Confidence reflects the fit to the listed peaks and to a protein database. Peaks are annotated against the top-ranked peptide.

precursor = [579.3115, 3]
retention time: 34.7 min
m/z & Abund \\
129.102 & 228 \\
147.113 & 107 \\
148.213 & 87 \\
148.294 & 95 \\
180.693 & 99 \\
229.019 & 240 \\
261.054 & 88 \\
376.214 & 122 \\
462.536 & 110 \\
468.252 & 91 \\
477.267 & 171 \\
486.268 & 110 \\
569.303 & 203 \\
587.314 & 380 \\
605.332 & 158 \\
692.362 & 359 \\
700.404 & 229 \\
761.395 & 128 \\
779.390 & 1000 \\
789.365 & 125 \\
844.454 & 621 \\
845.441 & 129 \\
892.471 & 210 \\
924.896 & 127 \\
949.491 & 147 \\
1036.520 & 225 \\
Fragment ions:
* 147.113 = y1 +K
* 376.214 = y4 +TGA
* 477.267 = y5 +T
* 605.332 = y6 +Q
* 692.362 = y7 +S
* 779.390 = y8 +S
* 892.471 = y9 +L
* 949.491 = y10 +G
* 1036.520 = y11 +S
* 486.268 = b5
* 587.314 = b6 +T
* 700.404 = b7 +I
* 844.454 = b9 +SG
* 129.102 = y1-H2O
* 468.252 = b5-H2O
* 569.303 = b6-H2O
Suggested sequence: KGNVSTISGLSSQTTGAK
Reliability: firm, 99%
Could also be: none found
Theoretical neutral mass: 1734.9112 Da; Explained intensity: 78%; Cleavages seen: 11 of 17; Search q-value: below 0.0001; Source protein: Neurobeachin (NBEA, Q8NFP9); Stretches of unproven order: K1-S5, T15-A17

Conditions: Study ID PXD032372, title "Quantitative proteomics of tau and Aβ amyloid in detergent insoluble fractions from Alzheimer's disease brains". Derived from Homo sapiens. The sample: material: frontal cortex; clinical group: Alzheimer's disease. Proteins were proteolysed with trypsin. MS/MS on Orbitrap Eclipse, fragmentation by HCD.